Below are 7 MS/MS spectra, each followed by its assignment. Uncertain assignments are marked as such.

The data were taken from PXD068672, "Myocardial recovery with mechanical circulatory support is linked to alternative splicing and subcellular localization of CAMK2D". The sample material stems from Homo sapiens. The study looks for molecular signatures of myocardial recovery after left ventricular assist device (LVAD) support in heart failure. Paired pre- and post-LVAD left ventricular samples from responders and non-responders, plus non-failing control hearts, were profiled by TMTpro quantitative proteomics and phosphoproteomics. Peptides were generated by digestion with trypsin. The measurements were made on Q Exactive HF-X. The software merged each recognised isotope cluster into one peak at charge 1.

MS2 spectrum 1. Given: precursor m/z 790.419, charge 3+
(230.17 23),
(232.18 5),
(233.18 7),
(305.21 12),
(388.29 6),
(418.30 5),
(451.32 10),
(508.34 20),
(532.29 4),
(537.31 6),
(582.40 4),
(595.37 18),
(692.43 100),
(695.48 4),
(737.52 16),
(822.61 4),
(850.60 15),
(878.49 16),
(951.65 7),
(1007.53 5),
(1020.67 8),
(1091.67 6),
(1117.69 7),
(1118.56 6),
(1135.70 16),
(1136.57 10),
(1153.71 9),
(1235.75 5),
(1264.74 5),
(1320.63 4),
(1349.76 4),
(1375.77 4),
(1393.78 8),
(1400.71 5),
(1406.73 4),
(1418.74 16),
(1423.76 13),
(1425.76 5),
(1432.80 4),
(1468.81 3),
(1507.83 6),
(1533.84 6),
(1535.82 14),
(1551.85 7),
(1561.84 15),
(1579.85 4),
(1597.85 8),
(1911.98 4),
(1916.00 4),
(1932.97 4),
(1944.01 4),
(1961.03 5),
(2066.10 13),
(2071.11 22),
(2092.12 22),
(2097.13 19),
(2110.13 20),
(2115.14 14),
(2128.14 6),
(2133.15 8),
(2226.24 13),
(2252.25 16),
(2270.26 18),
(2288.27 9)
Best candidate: [TMTpro]-K[TMTpro]LTS[Phospho]DEEGEPSGK[TMTpro]
Match confidence: 0.98
PTMs: a TMTpro tag on the N-terminus, a TMTpro tag on K1, phosphorylation on S4 and a TMTpro tag on K13
Explained intensity: 41%
Organism: Homo sapiens
Precursor neutral mass: 2368.235 Da
Peak assignments: y1 = 451.32; y2 = 508.34; y3 = 595.37; y4 = 692.43; y6 = 878.49; y7 = 1007.53; y8 = 1136.57; b1 = 737.52; b2 = 850.60; b3 = 951.65; y8-18 = 1118.56; y10-98 = 1320.63; b4-98 = 1020.67; b5-98 = 1135.70; b6-98 = 1264.74; b7-98 = 1393.78; b9-98 = 1579.85; a2 = 822.61; tag ion = 305.21

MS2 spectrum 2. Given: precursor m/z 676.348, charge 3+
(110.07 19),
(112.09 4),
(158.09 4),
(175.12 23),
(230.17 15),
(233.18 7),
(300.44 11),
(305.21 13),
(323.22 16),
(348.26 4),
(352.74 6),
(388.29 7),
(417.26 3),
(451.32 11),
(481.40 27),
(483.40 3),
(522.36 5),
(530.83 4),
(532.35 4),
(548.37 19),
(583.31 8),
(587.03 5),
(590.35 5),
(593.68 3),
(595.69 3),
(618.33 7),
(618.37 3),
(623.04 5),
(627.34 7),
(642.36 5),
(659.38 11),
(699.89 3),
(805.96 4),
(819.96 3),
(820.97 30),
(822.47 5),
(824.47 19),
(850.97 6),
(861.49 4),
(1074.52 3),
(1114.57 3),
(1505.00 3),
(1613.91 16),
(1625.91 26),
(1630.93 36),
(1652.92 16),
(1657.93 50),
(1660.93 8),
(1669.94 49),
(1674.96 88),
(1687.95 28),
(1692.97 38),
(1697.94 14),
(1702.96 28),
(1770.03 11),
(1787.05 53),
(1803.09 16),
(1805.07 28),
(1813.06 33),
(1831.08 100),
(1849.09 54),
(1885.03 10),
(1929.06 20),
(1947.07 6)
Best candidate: [TMTpro]-ARS[Phospho]TS[Phospho]LNERPK[TMTpro]
Match confidence: 0.55
Close rivals: [TMTpro]-ARST[Phospho]S[Phospho]LNERPK[TMTpro] (0.20); [TMTpro]-ARS[Phospho]T[Phospho]SLNERPK[TMTpro] (0.15)
Organism: Homo sapiens
Precursor neutral mass: 2026.022 Da
Peak assignments, assuming the first: y1 = 451.32; y2 = 548.37; y3^2 = 352.74; y4^2 = 417.26; y6^2 = 530.83; b2 = 532.35; a1 = 348.26; imm R-17 = 112.09; tag ion = 305.21

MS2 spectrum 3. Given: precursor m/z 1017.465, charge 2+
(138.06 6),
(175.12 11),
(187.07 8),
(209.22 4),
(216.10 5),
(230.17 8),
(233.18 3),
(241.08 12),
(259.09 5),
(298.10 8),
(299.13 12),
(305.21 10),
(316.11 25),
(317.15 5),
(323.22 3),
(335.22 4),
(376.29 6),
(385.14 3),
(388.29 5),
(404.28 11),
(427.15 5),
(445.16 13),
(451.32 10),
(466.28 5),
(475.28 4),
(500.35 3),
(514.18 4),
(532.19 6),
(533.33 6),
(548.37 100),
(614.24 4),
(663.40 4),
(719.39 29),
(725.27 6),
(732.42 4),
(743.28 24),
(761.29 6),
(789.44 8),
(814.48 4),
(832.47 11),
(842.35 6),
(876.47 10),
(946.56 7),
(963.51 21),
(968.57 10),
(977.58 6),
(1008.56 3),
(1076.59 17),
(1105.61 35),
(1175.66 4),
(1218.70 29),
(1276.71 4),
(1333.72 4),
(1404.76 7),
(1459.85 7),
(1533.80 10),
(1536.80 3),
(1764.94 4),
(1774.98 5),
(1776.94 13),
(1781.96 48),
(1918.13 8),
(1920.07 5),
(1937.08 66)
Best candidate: [Acetyl]-SEGESQTVLSSGS[Phospho]DPK[TMTpro]
Match confidence: 0.85
Close rivals: [Acetyl]-SEGESQTVLSS[Phospho]GSDPK[TMTpro] (0.10)
PTMs: acetylation on the N-terminus, phosphorylation on S13 and a TMTpro tag on K16
Explained intensity: 46%
Organism: Homo sapiens
Precursor neutral mass: 2032.915 Da
Peak assignments, assuming the first: y1 = 451.32; y2 = 548.37; y3 = 663.40; b2 = 259.09; b3 = 316.11; b4 = 445.16; b5 = 532.19; b7 = 761.29; y4-98 = 732.42; y5-98 = 789.44; y6-98 = 876.47; y7-98 = 963.51; y8-98 = 1076.59; y9-98 = 1175.66; y10-98 = 1276.71; y11-98 = 1404.76; b2-18 = 241.08; b3-18 = 298.10; b4-18 = 427.15; b5-18 = 514.18; b7-18 = 743.28; b8-18 = 842.35; internal-EG = 187.07; internal-SQ = 216.10; internal-SQT-18 = 299.13; internal-SQT = 317.15; tag ion = 305.21

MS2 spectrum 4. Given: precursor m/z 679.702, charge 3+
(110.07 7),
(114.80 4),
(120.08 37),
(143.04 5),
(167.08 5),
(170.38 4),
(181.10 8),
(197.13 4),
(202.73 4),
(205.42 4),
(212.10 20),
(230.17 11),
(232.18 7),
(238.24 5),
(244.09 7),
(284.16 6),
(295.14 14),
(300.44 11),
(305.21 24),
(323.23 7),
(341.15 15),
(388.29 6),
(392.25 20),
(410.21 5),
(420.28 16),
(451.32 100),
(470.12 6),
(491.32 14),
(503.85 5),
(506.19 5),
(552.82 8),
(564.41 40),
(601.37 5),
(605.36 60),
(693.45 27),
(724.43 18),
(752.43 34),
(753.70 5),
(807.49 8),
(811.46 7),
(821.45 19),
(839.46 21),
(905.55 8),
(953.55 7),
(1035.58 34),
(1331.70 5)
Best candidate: [TMTpro]-SVNFSLT[Phospho]PNEIK[TMTpro]
Match confidence: 0.98
PTMs: a TMTpro tag on the N-terminus, phosphorylation on T7 and a TMTpro tag on K12
Explained intensity: 73%
Organism: Homo sapiens
Precursor neutral mass: 2036.084 Da
Peak assignments: y1 = 451.32; y2 = 564.41; y3 = 693.45; y4 = 807.49; b1 = 392.25; b2 = 491.32; b3 = 605.36; b4 = 752.43; b5 = 839.46; b5-18 = 821.45; b7-98 = 1035.58; a4 = 724.43; a5 = 811.46; internal-PN = 212.10; internal-NE = 244.09; internal-PNE = 341.15; imm F = 120.08; tag ion = 305.21

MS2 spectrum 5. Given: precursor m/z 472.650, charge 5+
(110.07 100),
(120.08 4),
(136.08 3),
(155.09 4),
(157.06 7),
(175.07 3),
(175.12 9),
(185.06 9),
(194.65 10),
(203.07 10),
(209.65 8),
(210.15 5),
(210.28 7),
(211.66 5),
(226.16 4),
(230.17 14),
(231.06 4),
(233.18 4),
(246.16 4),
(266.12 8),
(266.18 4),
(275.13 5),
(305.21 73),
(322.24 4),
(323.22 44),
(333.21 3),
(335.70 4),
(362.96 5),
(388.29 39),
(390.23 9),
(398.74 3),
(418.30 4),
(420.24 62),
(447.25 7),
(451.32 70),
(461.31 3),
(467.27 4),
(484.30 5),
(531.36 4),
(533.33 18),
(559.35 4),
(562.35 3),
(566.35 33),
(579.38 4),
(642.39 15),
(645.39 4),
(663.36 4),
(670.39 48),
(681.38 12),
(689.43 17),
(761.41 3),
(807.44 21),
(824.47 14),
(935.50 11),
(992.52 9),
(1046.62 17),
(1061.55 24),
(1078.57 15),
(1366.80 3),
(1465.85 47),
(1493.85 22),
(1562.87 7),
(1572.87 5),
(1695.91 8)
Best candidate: [TMTpro]-DLHHQGSK[TMTpro]S[Phospho]DDK[TMTpro]
Match confidence: 0.60
Close rivals: [TMTpro]-DLHHQGS[Phospho]K[TMTpro]SDDK[TMTpro] (0.35)
Organism: Homo sapiens
Precursor neutral mass: 2358.214 Da
Peak assignments, assuming the first: y1 = 451.32; y1^2 = 226.16; y2 = 566.35; y3 = 681.38; b1 = 420.24; b2 = 533.33; b3 = 670.39; b3^2 = 335.70; b4 = 807.44; b5 = 935.50; b6 = 992.52; y3-18 = 663.36; b7-18 = 1061.55; b8-18 = 1493.85; b10-98 = 1695.91; a3 = 642.39; internal-DD-28 = 203.07; internal-DD = 231.06; internal-HQ = 266.12; internal-HH = 275.13; imm H = 110.07; tag ion = 305.21

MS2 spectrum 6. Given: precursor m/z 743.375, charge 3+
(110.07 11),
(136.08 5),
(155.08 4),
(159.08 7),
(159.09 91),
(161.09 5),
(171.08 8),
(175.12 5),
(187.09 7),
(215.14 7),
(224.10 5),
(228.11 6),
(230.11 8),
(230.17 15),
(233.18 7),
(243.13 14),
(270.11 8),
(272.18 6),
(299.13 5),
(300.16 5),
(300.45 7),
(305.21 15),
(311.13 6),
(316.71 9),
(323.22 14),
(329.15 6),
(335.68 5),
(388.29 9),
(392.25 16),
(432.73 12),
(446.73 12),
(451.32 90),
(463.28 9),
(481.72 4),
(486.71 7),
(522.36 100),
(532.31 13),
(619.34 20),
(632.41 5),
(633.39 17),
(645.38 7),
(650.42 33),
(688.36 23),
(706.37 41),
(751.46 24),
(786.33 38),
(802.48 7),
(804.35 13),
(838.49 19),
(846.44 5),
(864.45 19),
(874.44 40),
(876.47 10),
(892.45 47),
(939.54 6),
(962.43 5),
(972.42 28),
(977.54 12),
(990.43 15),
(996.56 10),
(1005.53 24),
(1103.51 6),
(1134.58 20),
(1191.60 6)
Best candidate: [TMTpro]-SAS[Phospho]SSWLEGTSTQAK[TMTpro]
Match confidence: 0.90
Close rivals: [TMTpro]-SASS[Phospho]SWLEGTSTQAK[TMTpro] (0.05)
PTMs: a TMTpro tag on the N-terminus, phosphorylation on S3 and a TMTpro tag on K15
Explained intensity: 71%
Organism: Homo sapiens
Precursor neutral mass: 2227.103 Da
Peak assignments, assuming the first: y1 = 451.32; y2 = 522.36; y3 = 650.42; y4 = 751.46; y5 = 838.49; y6 = 939.54; y7 = 996.56; b1 = 392.25; b2 = 463.28; b5 = 804.35; b6 = 990.43; b7 = 1103.51; y3-18 = 632.41; y3-17 = 633.39; b3-98 = 532.31; b4-98 = 619.34; b5-98 = 706.37; b5-18 = 786.33; b6-98 = 892.45; b6-18 = 972.42; b7-98 = 1005.53; b8-98 = 1134.58; b9-98 = 1191.60; a6 = 962.43; internal-GT = 159.08; internal-LE-28 = 215.14; internal-TQ = 230.11; internal-LE = 243.13; internal-LEG = 300.16; imm W = 159.09; tag ion = 305.21

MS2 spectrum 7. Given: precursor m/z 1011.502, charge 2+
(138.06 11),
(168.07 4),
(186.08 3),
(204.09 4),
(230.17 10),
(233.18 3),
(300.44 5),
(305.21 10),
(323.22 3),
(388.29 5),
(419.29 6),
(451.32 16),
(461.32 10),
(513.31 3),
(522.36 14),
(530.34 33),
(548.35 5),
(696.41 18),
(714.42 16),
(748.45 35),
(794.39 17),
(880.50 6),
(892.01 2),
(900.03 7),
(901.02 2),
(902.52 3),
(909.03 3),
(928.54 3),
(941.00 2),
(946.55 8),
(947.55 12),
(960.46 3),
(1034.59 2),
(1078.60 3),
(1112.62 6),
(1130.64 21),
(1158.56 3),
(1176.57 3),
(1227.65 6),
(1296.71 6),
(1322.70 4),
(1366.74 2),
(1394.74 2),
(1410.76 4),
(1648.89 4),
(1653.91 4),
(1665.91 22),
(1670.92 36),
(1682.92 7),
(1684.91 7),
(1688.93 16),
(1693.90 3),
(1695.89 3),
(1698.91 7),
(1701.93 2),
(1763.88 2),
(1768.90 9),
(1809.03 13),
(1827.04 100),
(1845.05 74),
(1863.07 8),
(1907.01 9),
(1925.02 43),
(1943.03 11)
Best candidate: [TMTpro]-RS[Phospho]PS[Phospho]PSPTPEAK[TMTpro]
Match confidence: 0.75
Close rivals: [TMTpro]-RS[Phospho]PSPS[Phospho]PTPEAK[TMTpro] (0.20); [TMTpro]-RSPS[Phospho]PS[Phospho]PTPEAK[TMTpro] (0.05)
Organism: Homo sapiens
Precursor neutral mass: 2020.989 Da
Peak assignments, assuming the first: y1 = 451.32; y2 = 522.36; y4 = 748.45; y6 = 946.55; y8 = 1130.64; b1 = 461.32; y6-18 = 928.54; y8-18 = 1112.62; y10-98 = 1296.71; b2-98 = 530.34; b4-98 = 794.39; b8-98 = 1176.57; tag ion = 305.21